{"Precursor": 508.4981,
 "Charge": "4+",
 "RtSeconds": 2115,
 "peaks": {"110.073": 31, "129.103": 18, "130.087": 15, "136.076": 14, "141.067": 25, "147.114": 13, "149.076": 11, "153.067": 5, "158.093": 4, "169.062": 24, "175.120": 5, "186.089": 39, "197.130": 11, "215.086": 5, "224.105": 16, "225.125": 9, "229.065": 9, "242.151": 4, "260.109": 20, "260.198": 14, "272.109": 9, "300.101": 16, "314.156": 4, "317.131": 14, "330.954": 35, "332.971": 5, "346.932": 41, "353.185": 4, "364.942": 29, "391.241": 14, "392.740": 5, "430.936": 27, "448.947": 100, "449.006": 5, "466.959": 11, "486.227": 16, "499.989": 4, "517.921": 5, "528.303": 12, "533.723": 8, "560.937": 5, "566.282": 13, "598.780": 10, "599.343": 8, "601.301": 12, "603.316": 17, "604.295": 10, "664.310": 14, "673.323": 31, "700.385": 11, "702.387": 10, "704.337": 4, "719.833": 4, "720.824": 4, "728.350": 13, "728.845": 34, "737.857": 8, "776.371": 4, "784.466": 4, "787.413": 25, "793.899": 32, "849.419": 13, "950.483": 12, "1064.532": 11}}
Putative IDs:
* ANMQLQGSHNYSTAHMLK (99%)
Monoisotopic mass: 2029.9462 Da; Bond coverage: 14 of 17; Protein: Tyrosine-protein phosphatase non-receptor type 14 (PTPN14, Q15678); Species: Homo sapiens; Observed mass: 2029.963 Da; Order not fixed by the main ion series: A1-N2, L5-Q6, G7-S8
Fragment assignments: b2 at 186.089; y13-17^2+ at 728.845; y14^2+ at 793.899; y12^2+ at 673.323; imm. H at 110.073; y7 at 787.413; b2-17 at 169.062; int(MQ) at 260.109; y1-18 at 129.103; b3-17 at 300.101; y1-17 at 130.087; b3 at 317.131; y2 at 260.198; imm. Y at 136.076; y12-18^2+ at 664.310; y3 at 391.241; y13-18^2+ at 728.350; y1 at 147.114; y15-17^2+ at 849.419; y4 at 528.303; y10^2+ at 601.301; y8 at 950.483; y6 at 700.385; y9 at 1064.532; y5 at 599.343; a2 at 158.093; int(QL) at 242.151

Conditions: The sample originates from Homo sapiens. The spectra were recorded with HCD fragmentation.